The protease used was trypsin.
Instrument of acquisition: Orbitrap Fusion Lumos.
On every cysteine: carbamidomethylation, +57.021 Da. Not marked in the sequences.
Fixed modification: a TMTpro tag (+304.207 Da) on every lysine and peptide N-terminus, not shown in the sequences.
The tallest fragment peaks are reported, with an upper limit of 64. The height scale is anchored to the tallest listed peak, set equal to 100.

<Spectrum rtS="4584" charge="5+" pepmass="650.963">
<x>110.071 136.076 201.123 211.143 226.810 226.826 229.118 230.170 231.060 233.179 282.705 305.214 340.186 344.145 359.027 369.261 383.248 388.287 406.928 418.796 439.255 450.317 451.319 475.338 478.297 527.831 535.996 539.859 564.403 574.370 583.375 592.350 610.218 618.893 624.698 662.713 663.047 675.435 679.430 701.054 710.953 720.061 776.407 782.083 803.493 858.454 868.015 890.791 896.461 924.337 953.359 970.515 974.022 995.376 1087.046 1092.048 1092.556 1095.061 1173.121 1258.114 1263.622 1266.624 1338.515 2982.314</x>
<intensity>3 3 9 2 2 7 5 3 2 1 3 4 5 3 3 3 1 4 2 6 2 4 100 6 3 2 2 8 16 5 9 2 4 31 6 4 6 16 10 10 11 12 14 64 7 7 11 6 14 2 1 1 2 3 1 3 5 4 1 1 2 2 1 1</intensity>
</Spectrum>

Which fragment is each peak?
451.319 is y1; 782.083 is b17^3; 618.893 is b6^2; 675.435 is b7^2; 564.403 is y2; 896.461 is b20^3; 720.061 is b15^3; 868.015 is b11^2; 710.953 is b8^2; 679.430 is y3; 701.054 is b14^3; 583.375 is b5^2; 201.123 is internal DI-28; 539.859 is b4^2; 803.493 is b10^2; 475.338 is b3^2; 624.698 is b12^3; 663.047 is b13^3 isotope; 418.796 is b2^2; 229.118 is internal DI; 574.370 is b5-18^2; 305.214 is tag ion; 662.713 is b13^3; 282.705 is y2^2; 110.071 is imm H; 344.145 is internal DID; 369.261 is b1^2; 231.060 is internal DD; 1087.046 is y18^2

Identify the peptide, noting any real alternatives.
KVLESAIANAEHNDGADIDDLK
ID confidence: high